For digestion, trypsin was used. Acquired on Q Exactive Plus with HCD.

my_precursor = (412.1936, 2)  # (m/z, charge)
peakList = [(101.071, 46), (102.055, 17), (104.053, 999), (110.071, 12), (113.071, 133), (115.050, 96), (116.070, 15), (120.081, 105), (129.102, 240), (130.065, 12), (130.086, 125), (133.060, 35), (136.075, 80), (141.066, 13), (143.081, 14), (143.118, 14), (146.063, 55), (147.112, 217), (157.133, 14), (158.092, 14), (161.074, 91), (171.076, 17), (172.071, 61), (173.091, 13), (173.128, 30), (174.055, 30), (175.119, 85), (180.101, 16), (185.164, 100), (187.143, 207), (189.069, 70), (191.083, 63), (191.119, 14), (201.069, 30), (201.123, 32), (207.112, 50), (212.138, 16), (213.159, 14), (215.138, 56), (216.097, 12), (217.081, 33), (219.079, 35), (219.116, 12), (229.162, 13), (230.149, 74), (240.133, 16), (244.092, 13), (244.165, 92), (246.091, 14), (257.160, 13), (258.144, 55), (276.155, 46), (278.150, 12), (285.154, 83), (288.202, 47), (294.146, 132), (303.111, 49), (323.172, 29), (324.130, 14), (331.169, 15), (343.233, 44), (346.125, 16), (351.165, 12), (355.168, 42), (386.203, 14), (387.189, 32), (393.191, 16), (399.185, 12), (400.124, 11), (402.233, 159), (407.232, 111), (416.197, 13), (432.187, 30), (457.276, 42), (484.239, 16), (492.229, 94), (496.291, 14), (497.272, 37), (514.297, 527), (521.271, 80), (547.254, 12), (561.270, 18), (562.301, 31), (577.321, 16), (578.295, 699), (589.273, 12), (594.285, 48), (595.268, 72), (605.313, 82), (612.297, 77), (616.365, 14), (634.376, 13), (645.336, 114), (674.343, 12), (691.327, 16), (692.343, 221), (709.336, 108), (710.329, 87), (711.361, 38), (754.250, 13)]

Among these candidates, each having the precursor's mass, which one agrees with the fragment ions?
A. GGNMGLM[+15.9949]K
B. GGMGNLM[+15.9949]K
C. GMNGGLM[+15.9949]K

It's B: GGMGNLM[+15.9949]K.

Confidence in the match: very strong, 99%
Ion assignments:
104.053 imm(M)
578.295 y5
514.297 y5-CH4SO
129.102 y1-H2O
147.112 y1
294.146 y2
130.086 y1-NH3
645.336 y6-CH4SO
407.232 y3
709.336 y6
115.050 b2
285.154 int GNL
521.271 y4
230.149 y2-CH4SO
303.111 b4
343.233 y3-CH4SO
355.168 y6++
457.276 y4-CH4SO
432.187 int GNLM[+15.9949]
323.172 y6-CH4SO++
561.270 y5-NH3
246.091 b3
416.197 int MGNL
400.124 b5-NH3